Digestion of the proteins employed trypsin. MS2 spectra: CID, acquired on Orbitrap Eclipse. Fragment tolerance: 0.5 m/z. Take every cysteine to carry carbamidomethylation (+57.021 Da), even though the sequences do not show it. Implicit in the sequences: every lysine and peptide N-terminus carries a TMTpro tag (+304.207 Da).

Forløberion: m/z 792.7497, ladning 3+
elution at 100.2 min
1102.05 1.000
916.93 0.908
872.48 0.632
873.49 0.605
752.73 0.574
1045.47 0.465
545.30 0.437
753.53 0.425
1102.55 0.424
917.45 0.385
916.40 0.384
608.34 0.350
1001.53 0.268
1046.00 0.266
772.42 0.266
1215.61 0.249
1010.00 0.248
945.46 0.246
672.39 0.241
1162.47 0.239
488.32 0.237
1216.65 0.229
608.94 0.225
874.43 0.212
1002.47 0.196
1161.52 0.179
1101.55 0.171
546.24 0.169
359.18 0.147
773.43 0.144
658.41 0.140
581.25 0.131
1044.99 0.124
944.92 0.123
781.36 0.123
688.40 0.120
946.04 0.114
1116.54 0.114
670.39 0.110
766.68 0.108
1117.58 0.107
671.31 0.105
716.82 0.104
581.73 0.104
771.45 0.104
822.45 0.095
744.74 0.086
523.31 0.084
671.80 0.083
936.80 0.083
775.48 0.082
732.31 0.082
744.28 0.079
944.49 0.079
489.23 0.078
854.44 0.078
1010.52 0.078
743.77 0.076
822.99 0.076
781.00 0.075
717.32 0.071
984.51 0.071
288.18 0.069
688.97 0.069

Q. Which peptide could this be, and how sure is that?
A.
- FAFTTPFVCGATNLGEALR (prob. 0.99)

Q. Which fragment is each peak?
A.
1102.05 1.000 b18^2+
916.93 0.908 b14^2+
872.48 0.632 b5
873.49 0.605 y8
752.73 0.574 y14^2+ or b11^2+
1045.47 0.465 b17^2+
545.30 0.437 y5
753.53 0.425 ?
1102.55 0.424 ?
917.45 0.385 ?
916.40 0.384 ?
608.34 0.350 b8^2+
1001.53 0.268 y10
1046.00 0.266 ?
772.42 0.266 y7
1215.61 0.249 b8
1010.00 0.248 b16^2+
945.46 0.246 b15^2+
672.39 0.241 ?
1162.47 0.239 ?
488.32 0.237 y4
1216.65 0.229 b8 isotope
608.94 0.225 ?
874.43 0.212 y8 isotope
1002.47 0.196 y10 isotope
1161.52 0.179 y11
1101.55 0.171 ?
546.24 0.169 y5 isotope
359.18 0.147 y3
773.43 0.144 y7 isotope
658.41 0.140 y6
581.25 0.131 y11^2+
1044.99 0.124 ?
944.92 0.123 ?
781.36 0.123 ?
688.40 0.120 b9^2+
946.04 0.114 ?
1116.54 0.114 b7
670.39 0.110 b3
766.68 0.108 ?
1117.58 0.107 ?
671.31 0.105 ?
716.82 0.104 b10^2+
581.73 0.104 ?
771.45 0.104 b4
822.45 0.095 ?
744.74 0.086 ?
523.31 0.084 b2
671.80 0.083 ?
936.80 0.083 ?
775.48 0.082 ?
732.31 0.082 ?
744.28 0.079 ?
944.49 0.079 y9
489.23 0.078 y4 isotope
854.44 0.078 ?
1010.52 0.078 ?
743.77 0.076 ?
822.99 0.076 ?
781.00 0.075 ?
717.32 0.071 ?
984.51 0.071 y10-NH3
288.18 0.069 y2
688.97 0.069 ?